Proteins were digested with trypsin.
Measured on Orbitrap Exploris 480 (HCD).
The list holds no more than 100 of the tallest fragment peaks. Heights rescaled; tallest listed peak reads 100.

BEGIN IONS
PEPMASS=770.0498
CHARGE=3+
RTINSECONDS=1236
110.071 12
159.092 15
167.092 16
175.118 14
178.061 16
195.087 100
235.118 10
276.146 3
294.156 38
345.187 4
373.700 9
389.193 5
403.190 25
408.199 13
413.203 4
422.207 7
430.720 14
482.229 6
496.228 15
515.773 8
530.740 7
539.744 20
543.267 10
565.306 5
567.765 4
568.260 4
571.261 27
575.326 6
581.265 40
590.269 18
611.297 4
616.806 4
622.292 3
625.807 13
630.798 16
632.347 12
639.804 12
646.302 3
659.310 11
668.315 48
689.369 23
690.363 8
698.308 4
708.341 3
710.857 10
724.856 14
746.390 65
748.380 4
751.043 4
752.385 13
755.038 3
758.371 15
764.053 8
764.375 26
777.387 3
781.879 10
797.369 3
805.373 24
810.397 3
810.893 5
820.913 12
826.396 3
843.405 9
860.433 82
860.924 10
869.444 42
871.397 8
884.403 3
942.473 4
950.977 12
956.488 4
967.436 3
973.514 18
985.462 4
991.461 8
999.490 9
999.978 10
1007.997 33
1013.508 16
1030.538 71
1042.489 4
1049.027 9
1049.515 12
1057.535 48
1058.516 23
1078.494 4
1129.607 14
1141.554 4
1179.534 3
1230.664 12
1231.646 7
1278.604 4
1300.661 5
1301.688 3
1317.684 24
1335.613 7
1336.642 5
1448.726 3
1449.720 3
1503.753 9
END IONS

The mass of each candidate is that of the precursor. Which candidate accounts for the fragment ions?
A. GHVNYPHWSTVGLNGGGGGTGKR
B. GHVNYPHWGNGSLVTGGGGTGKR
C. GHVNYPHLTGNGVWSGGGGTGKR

Final answer: A, GHVNYPHWSTVGLNGGGGGTGKR.

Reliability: secure, 99%
Peak identities: y1 +R 175.118 | y6 575.326 | y7 +G 632.347 | y8 +G 689.369 | y8²⁺ 345.187 | y9 +G 746.390 | y9²⁺ 373.700 | y10 +N 860.433 | y10²⁺ 430.720 | y11 +L 973.514 | y12 +G 1030.538 | y12²⁺ 515.773 | y13 +V 1129.607 | y13²⁺ 565.306 | y14 +T 1230.664 | y15 +S 1317.684 | y16 +W 1503.753 | y16²⁺ 752.385 | y17²⁺ +H 820.913 | y18²⁺ +P 869.444 | y19²⁺ +Y 950.977 | y20²⁺ +N 1007.997 | y21²⁺ +V 1057.535 | y22³⁺ +H 751.043 | b2 +GH 195.087 | b3 +V 294.156 | b4 +N 408.199 | b5 +Y 571.261 | b6 +P 668.315 | b7 +H 805.373 | b7²⁺ 403.190 | b8 +W 991.461 | b8²⁺ 496.228 | b9 +S 1078.494 | b9²⁺ 539.744 | b10 +T 1179.534 | b10²⁺ 590.269 | b11 +V 1278.604 | b11²⁺ 639.804 | b12 +G 1335.613 | b13²⁺ +L 724.856 | b14²⁺ +N 781.879 | b15²⁺ +G 810.397 | y10-NH3 843.405 | y10-NH3²⁺ 422.207 | y11-NH3 956.488 | y12-NH3 1013.508 | y15-NH3 1300.661 | y18-NH3²⁺ 860.924 | y20-NH3²⁺ 999.490 | b3-H2O 276.146 | b9-H2O²⁺ 530.740 | b10-H2O²⁺ 581.265 | b11-H2O²⁺ 630.798 | b12-H2O²⁺ 659.310 | b22-H2O²⁺ 1058.516 | a2 167.092 | a5 543.267 | parent-H2O³⁺ 764.053 | parent-NH3³⁺ 764.375 | int. PH 235.118 | int. PHWSTV 708.341 | immonium H 110.071 | immonium W 159.092 | b15²⁺+i 810.893